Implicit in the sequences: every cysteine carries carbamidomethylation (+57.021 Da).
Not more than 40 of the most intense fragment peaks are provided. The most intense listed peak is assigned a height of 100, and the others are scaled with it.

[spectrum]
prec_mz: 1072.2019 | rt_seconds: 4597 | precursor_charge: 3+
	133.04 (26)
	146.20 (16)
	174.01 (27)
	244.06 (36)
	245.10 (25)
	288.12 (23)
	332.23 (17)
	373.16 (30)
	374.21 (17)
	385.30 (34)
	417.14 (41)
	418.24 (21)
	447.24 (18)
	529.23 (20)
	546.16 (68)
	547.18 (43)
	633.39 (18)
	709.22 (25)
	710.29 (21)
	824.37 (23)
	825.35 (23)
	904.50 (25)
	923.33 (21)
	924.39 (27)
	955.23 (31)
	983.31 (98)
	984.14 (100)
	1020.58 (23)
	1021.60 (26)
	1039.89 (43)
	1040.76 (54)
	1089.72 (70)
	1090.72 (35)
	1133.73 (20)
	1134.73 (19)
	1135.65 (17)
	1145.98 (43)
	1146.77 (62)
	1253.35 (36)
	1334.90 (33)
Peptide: unknown
Measured neutral mass: 3213.584 Da

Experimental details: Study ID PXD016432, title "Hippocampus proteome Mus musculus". Material from Mus musculus was analysed. Proteolytic enzyme: trypsin. Recorded with HCD fragmentation (instrument: Orbitrap Fusion ETD). Fragment masses are of low resolution, good to about 0.5 m/z.